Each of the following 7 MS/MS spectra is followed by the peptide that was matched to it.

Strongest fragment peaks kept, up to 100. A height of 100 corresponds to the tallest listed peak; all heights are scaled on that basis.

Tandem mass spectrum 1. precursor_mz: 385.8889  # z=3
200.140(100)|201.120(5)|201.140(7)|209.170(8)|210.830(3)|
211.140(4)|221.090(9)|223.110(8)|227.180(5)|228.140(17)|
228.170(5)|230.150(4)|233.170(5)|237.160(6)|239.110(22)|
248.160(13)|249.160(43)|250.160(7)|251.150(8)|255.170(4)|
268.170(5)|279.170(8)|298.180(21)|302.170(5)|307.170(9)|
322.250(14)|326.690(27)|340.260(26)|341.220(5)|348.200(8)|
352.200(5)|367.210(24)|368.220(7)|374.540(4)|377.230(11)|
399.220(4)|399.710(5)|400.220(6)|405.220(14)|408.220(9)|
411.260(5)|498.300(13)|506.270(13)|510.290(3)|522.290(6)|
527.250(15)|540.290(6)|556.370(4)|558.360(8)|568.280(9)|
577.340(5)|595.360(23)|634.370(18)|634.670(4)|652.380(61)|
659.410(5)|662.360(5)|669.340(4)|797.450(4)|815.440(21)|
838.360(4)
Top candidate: NILYGPLHTK
Reliability: 0.99
Protein: Alpha-aminoadipic semialdehyde dehydrogenase (Aldh7a1, Q64057)
Protein positions: 366-375
Protein's organism: Rattus norvegicus
Annotated peaks:
* 248.160 = y2
* 498.300 = y4
* 595.360 = y5
* 298.180 = y5(2+)
* 652.380 = y6
* 326.690 = y6(2+)
* 815.440 = y7
* 408.220 = y7(2+)
* 341.220 = b3
* 230.150 = y2-H2O
* 367.210 = y3-H2O
* 577.340 = y5-H2O
* 634.370 = y6-H2O
* 399.220 = y7-H2O(2+)
* 399.710 = y7-NH3(2+)
* 200.140 = a2
* 221.090 = int. YG
* 251.150 = int. LH
* 348.200 = int. PLH
* 352.200 = int. LHT

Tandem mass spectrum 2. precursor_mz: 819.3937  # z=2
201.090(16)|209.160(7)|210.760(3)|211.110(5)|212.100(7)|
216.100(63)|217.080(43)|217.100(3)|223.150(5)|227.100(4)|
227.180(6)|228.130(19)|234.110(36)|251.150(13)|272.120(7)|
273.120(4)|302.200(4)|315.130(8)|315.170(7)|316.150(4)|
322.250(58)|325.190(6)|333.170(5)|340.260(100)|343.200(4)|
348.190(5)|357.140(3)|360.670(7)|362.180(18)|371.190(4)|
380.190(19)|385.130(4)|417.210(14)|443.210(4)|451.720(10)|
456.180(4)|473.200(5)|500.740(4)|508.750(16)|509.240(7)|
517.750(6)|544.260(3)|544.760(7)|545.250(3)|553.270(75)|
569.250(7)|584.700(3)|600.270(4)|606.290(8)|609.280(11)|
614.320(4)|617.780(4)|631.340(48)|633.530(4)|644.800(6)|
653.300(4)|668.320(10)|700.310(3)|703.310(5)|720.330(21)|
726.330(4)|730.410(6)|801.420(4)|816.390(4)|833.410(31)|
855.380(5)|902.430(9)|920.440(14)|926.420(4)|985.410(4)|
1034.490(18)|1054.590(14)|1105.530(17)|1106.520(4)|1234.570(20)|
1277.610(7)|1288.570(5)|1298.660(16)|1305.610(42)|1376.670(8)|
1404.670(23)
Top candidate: HLEPENLSNAEAVQS
Reliability: 0.99
Protein: Microsomal triglyceride transfer protein large subunit (Mttp, D4A1W8)
Protein positions: 314-328
Protein's organism: Rattus norvegicus
Annotated peaks:
* 234.110 = y2
* 251.150 = b2
* 380.190 = b3
* 606.290 = b5
* 720.330 = b6
* 833.410 = b7
* 417.210 = b7(2+)
* 920.440 = b8
* 1034.490 = b9
* 517.750 = b9(2+)
* 1105.530 = b10
* 553.270 = b10(2+)
* 1234.570 = b11
* 617.780 = b11(2+)
* 1305.610 = b12
* 653.300 = b12(2+)
* 1404.670 = b13
* 216.100 = y2-H2O
* 217.080 = y2-NH3
* 315.170 = y3-H2O
* 316.150 = y3-NH3
* 362.180 = b3-H2O
* 703.310 = b6-NH3
* 816.390 = b7-NH3
* 902.430 = b8-H2O
* 451.720 = b8-H2O(2+)
* 508.750 = b9-H2O(2+)
* 509.240 = b9-NH3(2+)
* 544.260 = b10-H2O(2+)
* 544.760 = b10-NH3(2+)
* 609.280 = b11-NH3(2+)
* 1288.570 = b12-NH3
* 644.800 = b12-NH3(2+)
* 1277.610 = a12
* 1376.670 = a13
* 273.120 = int. SNA
* 315.130 = int. NAE
* 371.190 = int. AEAV

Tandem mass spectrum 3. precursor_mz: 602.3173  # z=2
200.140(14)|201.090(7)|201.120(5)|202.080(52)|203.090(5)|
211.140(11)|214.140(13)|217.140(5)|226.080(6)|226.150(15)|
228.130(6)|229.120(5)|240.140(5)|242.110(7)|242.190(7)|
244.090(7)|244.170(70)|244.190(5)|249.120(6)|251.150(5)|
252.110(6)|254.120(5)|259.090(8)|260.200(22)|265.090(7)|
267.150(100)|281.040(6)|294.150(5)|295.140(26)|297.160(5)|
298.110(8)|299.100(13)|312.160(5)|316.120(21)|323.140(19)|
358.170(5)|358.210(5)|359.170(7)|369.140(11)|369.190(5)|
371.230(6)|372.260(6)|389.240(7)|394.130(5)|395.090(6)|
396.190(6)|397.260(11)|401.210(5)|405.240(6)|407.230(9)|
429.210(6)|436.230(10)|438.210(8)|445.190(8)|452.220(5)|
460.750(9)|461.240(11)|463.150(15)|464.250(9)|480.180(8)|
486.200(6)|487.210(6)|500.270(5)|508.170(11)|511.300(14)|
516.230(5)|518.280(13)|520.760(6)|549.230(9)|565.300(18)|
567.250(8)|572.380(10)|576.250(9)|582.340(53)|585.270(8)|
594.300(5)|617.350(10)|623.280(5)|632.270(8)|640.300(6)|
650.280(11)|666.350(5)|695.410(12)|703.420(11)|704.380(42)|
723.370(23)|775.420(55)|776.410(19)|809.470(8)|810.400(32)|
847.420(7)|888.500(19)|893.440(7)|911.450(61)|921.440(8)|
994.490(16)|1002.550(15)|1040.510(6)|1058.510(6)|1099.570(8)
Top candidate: NSNLASVEELK
Reliability: 0.99
Annotated peaks:
* 260.200 = y2
* 389.240 = y3
* 518.280 = y4
* 617.350 = y5
* 704.380 = y6
* 775.420 = y7
* 888.500 = y8
* 1002.550 = y9
* 202.080 = b2
* 316.120 = b3
* 429.210 = b4
* 371.230 = y3-H2O
* 500.270 = y4-H2O
* 298.110 = b3-H2O
* 299.100 = b3-NH3
* 445.190 = int. SVEE

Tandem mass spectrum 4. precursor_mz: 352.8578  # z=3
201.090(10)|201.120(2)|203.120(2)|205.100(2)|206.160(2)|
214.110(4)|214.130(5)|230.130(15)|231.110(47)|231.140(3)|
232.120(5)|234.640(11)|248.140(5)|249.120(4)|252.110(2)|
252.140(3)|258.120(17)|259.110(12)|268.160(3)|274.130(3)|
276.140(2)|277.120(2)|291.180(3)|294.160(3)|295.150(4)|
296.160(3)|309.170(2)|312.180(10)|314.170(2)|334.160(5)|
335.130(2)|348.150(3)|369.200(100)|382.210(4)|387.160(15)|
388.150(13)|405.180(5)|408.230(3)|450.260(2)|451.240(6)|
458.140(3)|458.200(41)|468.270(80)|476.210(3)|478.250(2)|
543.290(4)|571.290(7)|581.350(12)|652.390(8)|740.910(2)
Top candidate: QFEAIVGHR
Reliability: 0.99
Protein: 17-beta-hydroxysteroid dehydrogenase 13 (Hsd17b13, Q5M875)
Protein positions: 288-296
Protein's organism: Rattus norvegicus
Annotated peaks:
* 312.180 = y2
* 369.200 = y3
* 468.270 = y4
* 234.640 = y4(2+)
* 581.350 = y5
* 291.180 = y5(2+)
* 652.390 = y6
* 405.180 = b3
* 476.210 = b4
* 295.150 = y2-NH3
* 450.260 = y4-H2O
* 451.240 = y4-NH3
* 382.210 = y7-H2O(2+)
* 258.120 = b2-H2O
* 259.110 = b2-NH3
* 387.160 = b3-H2O
* 388.150 = b3-NH3
* 458.200 = b4-H2O
* 571.290 = b5-H2O
* 248.140 = a2
* 277.120 = int. FE
* 296.160 = int. EAI-H2O
* 314.170 = int. EAI

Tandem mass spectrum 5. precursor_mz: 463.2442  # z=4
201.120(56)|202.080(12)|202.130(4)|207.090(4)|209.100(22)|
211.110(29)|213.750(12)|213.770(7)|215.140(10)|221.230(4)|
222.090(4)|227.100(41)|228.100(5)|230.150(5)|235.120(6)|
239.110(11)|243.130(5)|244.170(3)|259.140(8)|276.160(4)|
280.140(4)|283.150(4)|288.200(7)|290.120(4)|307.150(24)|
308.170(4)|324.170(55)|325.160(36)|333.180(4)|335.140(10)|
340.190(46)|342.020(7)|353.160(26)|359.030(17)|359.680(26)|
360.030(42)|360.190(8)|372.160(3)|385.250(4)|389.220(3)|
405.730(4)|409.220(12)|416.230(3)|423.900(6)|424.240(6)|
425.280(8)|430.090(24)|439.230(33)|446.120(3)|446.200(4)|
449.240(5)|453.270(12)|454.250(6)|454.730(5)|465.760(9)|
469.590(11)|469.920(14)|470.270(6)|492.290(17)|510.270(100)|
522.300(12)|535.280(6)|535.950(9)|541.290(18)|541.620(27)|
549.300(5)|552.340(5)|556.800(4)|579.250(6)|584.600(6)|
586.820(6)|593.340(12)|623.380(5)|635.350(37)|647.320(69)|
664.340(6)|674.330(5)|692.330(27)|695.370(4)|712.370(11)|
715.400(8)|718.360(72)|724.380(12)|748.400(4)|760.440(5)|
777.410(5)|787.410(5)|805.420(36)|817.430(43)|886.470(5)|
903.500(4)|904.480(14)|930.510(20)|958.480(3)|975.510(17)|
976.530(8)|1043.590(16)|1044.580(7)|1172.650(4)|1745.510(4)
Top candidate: EVGGTHPELLVAHAYTR
Reliability: 0.99
Protein: Heme oxygenase 1 (Hmox1, P06762)
Protein positions: 120-136
Protein's organism: Rattus norvegicus
Annotated peaks:
* 439.230 = y3
* 510.270 = y4
* 647.320 = y5
* 324.170 = y5(2+)
* 718.360 = y6
* 359.680 = y6(2+)
* 817.430 = y7
* 409.220 = y7(2+)
* 930.510 = y8
* 465.760 = y8(2+)
* 1043.590 = y9
* 522.300 = y9(2+)
* 1172.650 = y10
* 586.820 = y10(2+)
* 635.350 = y11(2+)
* 423.900 = y11(3+)
* 469.590 = y12(3+)
* 541.290 = y15(3+)
* 259.140 = y2-NH3
* 695.370 = y12-NH3(2+)
* 211.110 = b2-H2O
* 201.120 = a2
* 227.100 = int. PE
* 235.120 = int. HP
* 280.140 = int. AHA
* 308.170 = int. VAH
* 453.270 = int. PELL
* 552.340 = int. PELLV
* 469.920 = y12(3+)+i
* 541.620 = y15(3+)+i

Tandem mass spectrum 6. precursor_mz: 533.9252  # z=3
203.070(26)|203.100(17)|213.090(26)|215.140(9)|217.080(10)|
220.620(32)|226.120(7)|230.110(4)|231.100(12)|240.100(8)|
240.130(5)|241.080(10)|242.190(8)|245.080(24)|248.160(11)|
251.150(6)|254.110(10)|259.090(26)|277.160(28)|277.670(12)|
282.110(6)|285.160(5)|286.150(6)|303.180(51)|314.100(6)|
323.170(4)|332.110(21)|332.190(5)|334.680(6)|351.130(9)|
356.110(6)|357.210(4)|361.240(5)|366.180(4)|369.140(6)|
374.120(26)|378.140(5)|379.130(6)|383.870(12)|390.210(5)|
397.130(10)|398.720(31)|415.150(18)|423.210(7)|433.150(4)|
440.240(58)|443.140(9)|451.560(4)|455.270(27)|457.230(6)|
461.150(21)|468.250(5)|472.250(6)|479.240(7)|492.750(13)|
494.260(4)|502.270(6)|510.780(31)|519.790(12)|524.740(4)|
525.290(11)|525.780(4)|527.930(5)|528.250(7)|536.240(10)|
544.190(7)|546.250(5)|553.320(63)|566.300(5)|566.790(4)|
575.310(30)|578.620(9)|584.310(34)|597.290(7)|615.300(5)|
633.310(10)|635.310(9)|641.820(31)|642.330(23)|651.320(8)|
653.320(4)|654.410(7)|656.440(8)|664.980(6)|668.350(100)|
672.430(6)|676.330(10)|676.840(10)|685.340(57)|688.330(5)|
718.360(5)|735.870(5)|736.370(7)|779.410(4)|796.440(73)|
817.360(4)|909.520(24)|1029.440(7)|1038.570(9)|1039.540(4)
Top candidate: ETSDEEIKDLHQR
Reliability: 0.99
Annotated peaks:
* 303.180 = y2
* 440.240 = y3
* 220.620 = y3(2+)
* 553.320 = y4
* 277.160 = y4(2+)
* 668.350 = y5
* 334.680 = y5(2+)
* 796.440 = y6
* 398.720 = y6(2+)
* 909.520 = y7
* 455.270 = y7(2+)
* 1038.570 = y8
* 519.790 = y8(2+)
* 584.310 = y9(2+)
* 641.820 = y10(2+)
* 685.340 = y11(2+)
* 457.230 = y11(3+)
* 735.870 = y12(2+)
* 231.100 = b2
* 433.150 = b4
* 286.150 = y2-NH3
* 423.210 = y3-NH3
* 651.320 = y5-NH3
* 779.410 = y6-NH3
* 390.210 = y6-NH3(2+)
* 510.780 = y8-H2O(2+)
* 575.310 = y9-H2O(2+)
* 633.310 = y10-NH3(2+)
* 676.330 = y11-H2O(2+)
* 213.090 = b2-H2O
* 415.150 = b4-H2O
* 544.190 = b5-H2O
* 1029.440 = b9-H2O
* 203.100 = a2
* 527.930 = parent-H2O(3+)
* 528.250 = parent-NH3(3+)
* 251.150 = int. LH
* 314.100 = int. SDE-H2O
* 332.110 = int. SDE
* 356.110 = int. DEE-H2O
* 366.180 = int. DLH
* 374.120 = int. DEE
* 461.150 = int. SDEE
* 736.370 = y12(2+)+i

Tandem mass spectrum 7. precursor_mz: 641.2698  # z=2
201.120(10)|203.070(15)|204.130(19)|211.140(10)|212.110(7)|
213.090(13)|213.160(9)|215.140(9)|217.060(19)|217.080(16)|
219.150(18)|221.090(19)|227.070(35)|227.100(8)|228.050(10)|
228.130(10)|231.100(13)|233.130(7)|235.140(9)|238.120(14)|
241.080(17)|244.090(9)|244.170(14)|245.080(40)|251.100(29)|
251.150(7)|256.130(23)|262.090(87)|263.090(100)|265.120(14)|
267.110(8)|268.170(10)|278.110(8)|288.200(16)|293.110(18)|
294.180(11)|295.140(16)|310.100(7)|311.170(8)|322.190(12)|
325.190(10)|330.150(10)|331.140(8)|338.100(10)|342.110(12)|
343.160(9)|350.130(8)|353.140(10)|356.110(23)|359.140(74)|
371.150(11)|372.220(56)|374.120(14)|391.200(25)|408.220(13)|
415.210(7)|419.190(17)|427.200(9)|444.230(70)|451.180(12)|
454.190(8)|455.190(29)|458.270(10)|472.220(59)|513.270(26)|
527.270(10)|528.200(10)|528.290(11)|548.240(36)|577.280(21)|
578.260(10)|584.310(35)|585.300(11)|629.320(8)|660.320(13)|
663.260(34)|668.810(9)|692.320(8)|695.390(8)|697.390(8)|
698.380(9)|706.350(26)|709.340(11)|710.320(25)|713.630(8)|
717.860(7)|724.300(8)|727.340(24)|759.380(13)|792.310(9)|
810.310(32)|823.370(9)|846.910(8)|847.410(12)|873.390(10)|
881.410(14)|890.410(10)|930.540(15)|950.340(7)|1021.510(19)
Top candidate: M(ox)NPLPTGYEDE
Reliability: 0.98
Protein: Cytochrome c oxidase subunit 6A1, mitochondrial (Cox6a1, P10818)
Protein positions: 101-111
Protein's organism: Rattus norvegicus
Annotated peaks:
* 263.090 = y2
* 810.310 = y7
* 262.090 = b2
* 359.140 = b3
* 472.220 = b4
* 727.340 = b7
* 890.410 = b8
* 245.080 = y2-H2O
* 374.120 = y3-H2O
* 792.310 = y7-H2O
* 295.140 = b3-CH4SO
* 342.110 = b3-NH3
* 455.190 = b4-NH3
* 709.340 = b7-H2O
* 710.320 = b7-NH3
* 873.390 = b8-NH3
* 331.140 = a3
* 444.230 = a4
* 238.120 = int. PTG-H2O
* 256.130 = int. PTG
* 325.190 = int. NPL
* 451.180 = int. TGYE
* 548.240 = int. PTGYE
* 663.260 = int. PTGYED

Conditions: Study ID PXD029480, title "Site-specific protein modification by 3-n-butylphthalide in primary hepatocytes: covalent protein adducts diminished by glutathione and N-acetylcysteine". Origin (species): Rattus norvegicus. The study compares the hepatotoxicity of 3-n-butylphthalide and its major metabolites in primary human and rat hepatocytes, and maps covalent protein adducts formed by the reactive metabolite 3-OH-NBP. It also tests whether glutathione or N-acetylcysteine reduces these adducts. The single deposited run appears to be a control sample from rat hepatocytes. The protein sample was treated with trypsin for digestion. The data come from Q Exactive HF-X.